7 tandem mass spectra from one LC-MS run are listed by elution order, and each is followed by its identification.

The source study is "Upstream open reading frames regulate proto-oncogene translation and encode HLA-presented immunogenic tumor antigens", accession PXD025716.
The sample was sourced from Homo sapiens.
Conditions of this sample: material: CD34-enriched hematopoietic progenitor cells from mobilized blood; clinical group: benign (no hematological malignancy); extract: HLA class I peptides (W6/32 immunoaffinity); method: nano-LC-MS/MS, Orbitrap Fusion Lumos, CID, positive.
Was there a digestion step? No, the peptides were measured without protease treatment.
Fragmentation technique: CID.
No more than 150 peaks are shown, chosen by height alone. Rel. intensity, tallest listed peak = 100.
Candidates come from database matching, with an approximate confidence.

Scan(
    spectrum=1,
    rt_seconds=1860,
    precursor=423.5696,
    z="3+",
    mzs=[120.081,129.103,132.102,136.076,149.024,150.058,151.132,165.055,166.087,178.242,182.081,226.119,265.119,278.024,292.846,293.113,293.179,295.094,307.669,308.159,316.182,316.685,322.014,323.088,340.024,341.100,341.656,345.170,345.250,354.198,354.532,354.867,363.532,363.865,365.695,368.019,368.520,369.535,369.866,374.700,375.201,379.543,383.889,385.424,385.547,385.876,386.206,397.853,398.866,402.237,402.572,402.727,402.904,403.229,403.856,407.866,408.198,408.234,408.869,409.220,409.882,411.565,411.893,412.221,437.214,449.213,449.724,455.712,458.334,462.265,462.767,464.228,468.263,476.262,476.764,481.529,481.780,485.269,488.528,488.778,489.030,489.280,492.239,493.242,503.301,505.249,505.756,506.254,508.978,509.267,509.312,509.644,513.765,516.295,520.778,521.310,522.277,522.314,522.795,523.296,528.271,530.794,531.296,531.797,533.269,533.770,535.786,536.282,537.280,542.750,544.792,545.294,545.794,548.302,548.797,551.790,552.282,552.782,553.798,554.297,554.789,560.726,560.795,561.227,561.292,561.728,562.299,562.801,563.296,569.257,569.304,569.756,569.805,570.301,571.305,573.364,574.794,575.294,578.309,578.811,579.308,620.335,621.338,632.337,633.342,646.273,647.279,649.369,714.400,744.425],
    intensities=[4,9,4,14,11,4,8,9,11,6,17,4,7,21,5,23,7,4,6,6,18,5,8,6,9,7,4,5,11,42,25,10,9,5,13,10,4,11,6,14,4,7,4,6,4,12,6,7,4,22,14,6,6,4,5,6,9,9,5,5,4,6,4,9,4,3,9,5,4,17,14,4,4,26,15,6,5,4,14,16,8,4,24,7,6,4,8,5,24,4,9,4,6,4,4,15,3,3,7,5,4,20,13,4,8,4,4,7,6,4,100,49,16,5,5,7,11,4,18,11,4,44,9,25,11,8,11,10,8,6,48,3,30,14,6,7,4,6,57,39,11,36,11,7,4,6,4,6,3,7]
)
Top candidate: GRMFKQFNKL, probability 99%
Fragment assignments: b9^2 at 569.304, b5 at 620.335, b9^2 isotope at 569.805, b4 at 492.239, y4 at 521.310, b9^2 2nd isotope at 570.301, b6^2 at 374.700, b6-H2O^2 at 365.695, b5 isotope at 621.338, b9-NH3^2 isotope at 561.292, b9-NH3^2 at 560.795, y5-NH3 at 632.337, b4 isotope at 493.242, y4-H2O at 503.301, y5 at 649.369, b3 at 345.170, F immonium at 120.081, y1 at 132.102, b6^2 isotope at 375.201, y5-NH3 isotope at 633.342, y4 isotope at 522.314
Probably co-isolated: GRWQGNDIVVK [z=3] - y3 at 345.250, y4 at 458.334, b4 at 528.271, y5 at 573.364, y7 at 744.425

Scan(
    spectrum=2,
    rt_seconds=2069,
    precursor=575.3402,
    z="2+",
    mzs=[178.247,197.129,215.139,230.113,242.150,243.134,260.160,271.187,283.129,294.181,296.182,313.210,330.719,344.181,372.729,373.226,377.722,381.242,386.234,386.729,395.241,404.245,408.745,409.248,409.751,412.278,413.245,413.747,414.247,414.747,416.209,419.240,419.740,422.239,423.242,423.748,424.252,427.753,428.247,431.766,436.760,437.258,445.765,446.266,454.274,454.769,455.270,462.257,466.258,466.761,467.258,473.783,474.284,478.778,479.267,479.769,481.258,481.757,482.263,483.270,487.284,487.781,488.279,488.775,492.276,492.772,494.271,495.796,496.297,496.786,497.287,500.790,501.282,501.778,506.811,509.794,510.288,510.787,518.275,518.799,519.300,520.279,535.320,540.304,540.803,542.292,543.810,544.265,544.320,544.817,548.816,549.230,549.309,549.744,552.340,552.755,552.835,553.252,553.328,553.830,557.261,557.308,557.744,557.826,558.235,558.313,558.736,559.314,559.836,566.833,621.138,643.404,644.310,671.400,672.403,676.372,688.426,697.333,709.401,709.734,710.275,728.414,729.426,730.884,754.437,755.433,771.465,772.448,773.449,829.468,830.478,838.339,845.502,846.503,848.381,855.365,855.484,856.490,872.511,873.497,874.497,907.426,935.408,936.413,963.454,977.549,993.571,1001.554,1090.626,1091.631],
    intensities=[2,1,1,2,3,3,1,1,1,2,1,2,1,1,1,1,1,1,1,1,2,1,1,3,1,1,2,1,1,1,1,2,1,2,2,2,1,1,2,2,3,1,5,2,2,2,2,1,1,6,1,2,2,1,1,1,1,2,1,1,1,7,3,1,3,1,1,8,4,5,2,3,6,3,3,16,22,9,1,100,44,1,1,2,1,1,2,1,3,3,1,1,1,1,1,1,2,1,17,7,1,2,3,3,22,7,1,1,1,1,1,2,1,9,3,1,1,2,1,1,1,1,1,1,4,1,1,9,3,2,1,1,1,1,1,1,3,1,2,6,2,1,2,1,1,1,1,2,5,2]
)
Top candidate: RRVYLTTQL, probability 99%
Fragment assignments: b8^2 at 509.794, b5-NH3 at 671.400, b6-NH3 at 772.448, b4-NH3 at 558.313, b8-NH3^2 at 501.282, b7-NH3 at 873.497, b7^2 at 445.765, y2-H2O at 242.150, b8-H2O^2 at 500.790, b7-H2O^2 at 436.760, b5-NH3 isotope at 672.403, b6-NH3 isotope at 773.449, y2-NH3 at 243.134, b8-NH3 at 1001.554, internal RVY at 419.240, b7^2 isotope at 446.266, b7-H2O at 872.511, b6^2 at 395.241, b7-NH3 isotope at 874.497, b2 at 313.210, b7-H2O^2 isotope at 437.258, b6-H2O at 771.465, y8 at 993.571, b4-NH3 isotope at 559.314, b5 at 688.426, y2 at 260.160, y4 at 462.257, b2-NH3 at 296.182, b6-H2O^2 at 386.234, b6-NH3^2 at 386.729, y3-NH3 at 344.181, b3 at 412.278, precursor-NH3^2 at 566.833

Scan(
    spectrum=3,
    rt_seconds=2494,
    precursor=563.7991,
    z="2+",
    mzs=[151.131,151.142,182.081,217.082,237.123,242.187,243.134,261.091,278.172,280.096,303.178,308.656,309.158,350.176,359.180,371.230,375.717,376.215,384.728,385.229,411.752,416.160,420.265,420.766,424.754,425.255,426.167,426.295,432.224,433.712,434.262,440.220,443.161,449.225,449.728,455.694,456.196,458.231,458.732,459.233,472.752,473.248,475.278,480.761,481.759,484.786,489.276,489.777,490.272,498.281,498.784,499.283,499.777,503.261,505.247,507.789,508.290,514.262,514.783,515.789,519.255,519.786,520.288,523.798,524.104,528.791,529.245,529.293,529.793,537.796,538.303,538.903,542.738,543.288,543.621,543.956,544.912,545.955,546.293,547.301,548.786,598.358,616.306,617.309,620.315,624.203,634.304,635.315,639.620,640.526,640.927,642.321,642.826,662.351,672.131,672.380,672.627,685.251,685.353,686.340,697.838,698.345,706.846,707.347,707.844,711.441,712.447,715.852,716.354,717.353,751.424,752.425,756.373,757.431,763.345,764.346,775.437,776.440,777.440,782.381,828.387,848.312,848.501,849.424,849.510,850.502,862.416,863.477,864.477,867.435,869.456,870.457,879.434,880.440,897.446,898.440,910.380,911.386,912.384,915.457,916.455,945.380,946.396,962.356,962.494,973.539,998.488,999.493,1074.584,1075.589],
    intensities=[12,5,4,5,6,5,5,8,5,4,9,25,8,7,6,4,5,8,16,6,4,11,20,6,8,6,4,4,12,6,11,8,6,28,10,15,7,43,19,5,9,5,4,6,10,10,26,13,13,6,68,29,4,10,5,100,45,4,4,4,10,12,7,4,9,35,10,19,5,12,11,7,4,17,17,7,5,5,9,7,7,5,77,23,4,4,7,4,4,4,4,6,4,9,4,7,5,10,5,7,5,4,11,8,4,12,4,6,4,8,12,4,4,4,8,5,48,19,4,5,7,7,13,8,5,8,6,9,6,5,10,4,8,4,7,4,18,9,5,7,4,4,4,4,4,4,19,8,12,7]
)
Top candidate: KELNILHEM, probability 90%
Fragment assignments: b8^2 at 489.276, b7 at 848.501, b8^2 isotope at 489.777, b6 at 711.441, y3 at 416.160, y7 at 869.456, y4 at 529.245, y2-H2O at 261.091, b7^2 at 424.754, b8-NH3^2 at 480.761, b7^2 isotope at 425.255, b7 isotope at 849.510, b5 at 598.358, b6 isotope at 712.447, y6 at 756.373, b3 at 371.230, y7 isotope at 870.457

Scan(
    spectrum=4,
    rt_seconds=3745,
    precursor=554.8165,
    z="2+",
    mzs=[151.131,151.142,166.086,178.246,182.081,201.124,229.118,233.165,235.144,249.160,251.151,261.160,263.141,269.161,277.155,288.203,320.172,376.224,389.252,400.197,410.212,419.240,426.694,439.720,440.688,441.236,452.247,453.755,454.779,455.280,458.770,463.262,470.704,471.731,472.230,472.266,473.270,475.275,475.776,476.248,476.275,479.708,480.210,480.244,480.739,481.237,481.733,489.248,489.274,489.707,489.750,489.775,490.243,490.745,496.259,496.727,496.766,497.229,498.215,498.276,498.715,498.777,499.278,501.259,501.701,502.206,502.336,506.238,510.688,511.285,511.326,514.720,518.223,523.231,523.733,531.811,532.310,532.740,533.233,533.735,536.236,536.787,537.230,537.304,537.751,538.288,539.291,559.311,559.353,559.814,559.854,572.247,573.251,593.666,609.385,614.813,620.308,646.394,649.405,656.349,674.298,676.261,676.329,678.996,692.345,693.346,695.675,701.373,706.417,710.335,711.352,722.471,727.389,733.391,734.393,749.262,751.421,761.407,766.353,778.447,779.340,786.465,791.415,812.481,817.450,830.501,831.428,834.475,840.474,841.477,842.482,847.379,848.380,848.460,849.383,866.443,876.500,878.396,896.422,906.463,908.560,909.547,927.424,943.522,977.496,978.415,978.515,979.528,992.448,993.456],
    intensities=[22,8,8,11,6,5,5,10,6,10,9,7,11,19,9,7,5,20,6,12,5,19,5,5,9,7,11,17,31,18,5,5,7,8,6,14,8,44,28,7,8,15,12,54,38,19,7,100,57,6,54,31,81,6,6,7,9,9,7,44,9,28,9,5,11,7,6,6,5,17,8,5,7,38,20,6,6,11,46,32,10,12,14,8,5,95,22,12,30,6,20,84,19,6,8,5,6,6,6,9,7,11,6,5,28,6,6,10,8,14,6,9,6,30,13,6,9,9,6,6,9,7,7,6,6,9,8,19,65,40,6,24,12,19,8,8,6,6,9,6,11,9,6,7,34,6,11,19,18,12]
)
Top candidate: AEWLRALHL, probability 90%
Fragment assignments: b7 at 840.474, b8^2 at 489.274, b7 isotope at 841.477, y7^2 at 454.779, b8^2 isotope at 489.775, y2 at 269.161, y7^2 isotope at 455.280, y7 at 908.560, b5 at 656.349, y2-H2O at 251.151, y6 at 722.471, y5 at 609.385, b6 at 727.389, b7 2nd isotope at 842.482, a7 at 812.481, b5-NH3^2 at 320.172
Probably co-isolated: IYQKAFDLI [z=2] - b2 at 277.155, y6 at 706.417, b6 at 751.421, y7 at 834.475, b7 at 866.443, b8 at 979.528

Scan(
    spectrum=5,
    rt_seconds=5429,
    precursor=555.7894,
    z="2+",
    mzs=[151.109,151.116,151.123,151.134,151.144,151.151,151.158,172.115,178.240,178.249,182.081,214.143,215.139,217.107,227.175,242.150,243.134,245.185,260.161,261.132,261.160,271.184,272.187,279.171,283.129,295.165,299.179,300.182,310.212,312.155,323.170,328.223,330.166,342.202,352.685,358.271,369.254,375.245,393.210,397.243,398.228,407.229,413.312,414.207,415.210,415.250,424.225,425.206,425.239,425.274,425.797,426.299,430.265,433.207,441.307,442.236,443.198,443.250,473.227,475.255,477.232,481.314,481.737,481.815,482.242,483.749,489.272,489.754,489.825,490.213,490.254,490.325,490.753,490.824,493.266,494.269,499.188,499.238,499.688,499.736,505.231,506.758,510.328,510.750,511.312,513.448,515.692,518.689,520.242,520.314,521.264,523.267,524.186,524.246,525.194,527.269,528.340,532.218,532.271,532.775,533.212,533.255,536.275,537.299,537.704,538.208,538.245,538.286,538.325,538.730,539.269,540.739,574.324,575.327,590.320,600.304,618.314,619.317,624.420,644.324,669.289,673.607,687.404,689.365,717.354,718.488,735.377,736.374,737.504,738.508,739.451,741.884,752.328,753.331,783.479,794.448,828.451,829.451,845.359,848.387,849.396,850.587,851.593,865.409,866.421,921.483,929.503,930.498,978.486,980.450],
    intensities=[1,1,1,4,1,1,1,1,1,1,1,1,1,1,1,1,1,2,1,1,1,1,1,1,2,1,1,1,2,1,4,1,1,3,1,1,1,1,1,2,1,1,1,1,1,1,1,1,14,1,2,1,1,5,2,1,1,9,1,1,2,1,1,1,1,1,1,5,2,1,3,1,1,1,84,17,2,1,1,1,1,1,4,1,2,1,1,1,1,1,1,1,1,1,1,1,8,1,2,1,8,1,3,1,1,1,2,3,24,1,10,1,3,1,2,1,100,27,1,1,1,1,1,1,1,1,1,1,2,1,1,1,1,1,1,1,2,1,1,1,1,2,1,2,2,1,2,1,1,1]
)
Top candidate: IEFDIPITY, probability 90%
Fragment assignments: b5 at 618.314, y4 at 493.266, b5 isotope at 619.317, y4 isotope at 494.269, a4 at 477.232, b7 at 828.451, y2 at 283.129, a5 at 590.320, b8 at 929.503, b5-H2O at 600.304, b7 isotope at 829.451, b2 at 243.134, b4 at 505.231, y1 at 182.081, y4-H2O at 475.255, a2 at 215.139, b8 isotope at 930.498, internal IPIT at 425.274

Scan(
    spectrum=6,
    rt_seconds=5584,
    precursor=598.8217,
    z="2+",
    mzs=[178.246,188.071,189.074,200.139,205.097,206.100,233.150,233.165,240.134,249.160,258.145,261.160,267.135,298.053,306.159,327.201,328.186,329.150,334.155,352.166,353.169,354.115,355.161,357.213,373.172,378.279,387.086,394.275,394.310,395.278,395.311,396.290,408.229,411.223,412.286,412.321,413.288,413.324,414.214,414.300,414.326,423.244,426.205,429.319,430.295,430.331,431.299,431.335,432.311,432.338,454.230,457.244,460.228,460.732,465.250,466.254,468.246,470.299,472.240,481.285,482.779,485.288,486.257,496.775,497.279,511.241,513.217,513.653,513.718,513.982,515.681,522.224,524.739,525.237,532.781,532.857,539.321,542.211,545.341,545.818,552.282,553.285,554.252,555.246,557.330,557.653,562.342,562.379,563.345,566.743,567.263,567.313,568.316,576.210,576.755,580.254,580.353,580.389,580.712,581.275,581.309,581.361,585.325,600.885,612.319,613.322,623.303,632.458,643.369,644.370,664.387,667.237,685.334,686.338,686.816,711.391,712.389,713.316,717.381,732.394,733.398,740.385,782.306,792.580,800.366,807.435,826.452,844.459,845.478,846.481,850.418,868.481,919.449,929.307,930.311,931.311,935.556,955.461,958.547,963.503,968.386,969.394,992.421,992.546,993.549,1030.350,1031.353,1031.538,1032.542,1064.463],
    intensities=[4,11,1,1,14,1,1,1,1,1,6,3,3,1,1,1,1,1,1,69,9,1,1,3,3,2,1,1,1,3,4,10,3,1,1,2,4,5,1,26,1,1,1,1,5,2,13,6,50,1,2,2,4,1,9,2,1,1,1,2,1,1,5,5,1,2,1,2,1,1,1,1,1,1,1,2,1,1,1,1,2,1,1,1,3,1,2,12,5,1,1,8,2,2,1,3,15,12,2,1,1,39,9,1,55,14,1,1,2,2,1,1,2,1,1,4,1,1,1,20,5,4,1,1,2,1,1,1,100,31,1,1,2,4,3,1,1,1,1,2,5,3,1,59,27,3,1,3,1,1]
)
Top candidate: KEDLVFIFW, probability 99%
Fragment assignments: b7 at 845.478, y2 at 352.166, b8 at 992.546, y4 at 612.319, b7 isotope at 846.481, b8 isotope at 993.549, b6 at 732.394, y1 at 205.097, y4 isotope at 613.322, y3 at 465.250, y2 isotope at 353.169, b5 at 585.325, b5-H2O at 567.313, b2 at 258.145, b6 isotope at 733.398, b4 at 486.257, b8^2 at 496.775, y5 at 711.391, a5 at 557.330, internal FIF at 408.229, internal FI at 261.160, b3 at 373.172, b5-H2O isotope at 568.316, y3 isotope at 466.254, y5 isotope at 712.389, b4-H2O at 468.246, internal FI-CO at 233.165, b8^2 isotope at 497.279, y2-H2O at 334.155, y1 isotope at 206.100, b3-H2O at 355.161, internal DLV at 328.186, b2-H2O at 240.134, b7^2 at 423.244

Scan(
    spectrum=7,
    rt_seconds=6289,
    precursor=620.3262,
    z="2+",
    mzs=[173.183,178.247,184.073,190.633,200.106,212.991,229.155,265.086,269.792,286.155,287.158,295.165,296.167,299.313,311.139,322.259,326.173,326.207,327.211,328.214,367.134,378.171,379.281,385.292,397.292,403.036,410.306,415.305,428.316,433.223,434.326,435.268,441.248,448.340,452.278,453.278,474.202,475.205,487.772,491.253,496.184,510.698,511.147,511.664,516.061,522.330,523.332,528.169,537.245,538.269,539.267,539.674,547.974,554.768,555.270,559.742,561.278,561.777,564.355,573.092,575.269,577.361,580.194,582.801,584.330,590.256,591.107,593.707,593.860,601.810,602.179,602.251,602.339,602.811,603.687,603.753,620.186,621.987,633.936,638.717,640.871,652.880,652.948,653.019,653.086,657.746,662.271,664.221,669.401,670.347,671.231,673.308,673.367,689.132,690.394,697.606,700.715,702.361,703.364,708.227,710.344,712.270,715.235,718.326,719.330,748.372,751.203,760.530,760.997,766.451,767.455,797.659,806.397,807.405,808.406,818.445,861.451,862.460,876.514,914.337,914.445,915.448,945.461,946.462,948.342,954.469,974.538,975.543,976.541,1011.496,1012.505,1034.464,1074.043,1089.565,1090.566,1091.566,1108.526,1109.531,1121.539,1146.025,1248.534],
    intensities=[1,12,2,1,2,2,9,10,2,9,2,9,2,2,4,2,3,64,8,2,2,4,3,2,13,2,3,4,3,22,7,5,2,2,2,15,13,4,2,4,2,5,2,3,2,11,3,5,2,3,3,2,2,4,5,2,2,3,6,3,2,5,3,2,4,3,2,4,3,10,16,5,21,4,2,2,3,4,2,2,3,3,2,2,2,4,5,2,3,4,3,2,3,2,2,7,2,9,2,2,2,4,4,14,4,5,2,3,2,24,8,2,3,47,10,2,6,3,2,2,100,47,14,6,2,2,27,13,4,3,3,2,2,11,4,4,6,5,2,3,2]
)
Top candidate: YFYPFPVPPL, probability 99%
Fragment assignments: b7 at 914.445, y3 at 326.207, b7 isotope at 915.448, y7 at 766.451, b5 at 718.326, b3 at 474.202, y5 at 522.330, y2 at 229.155, y7 isotope at 767.455, y3 isotope at 327.211, b5 isotope at 719.330, b3 isotope at 475.205, b2 at 311.139, y6 at 669.401, b8 at 1011.496, y5 isotope at 523.332, b8 isotope at 1012.505, internal PFPV at 441.248, y3 2nd isotope at 328.214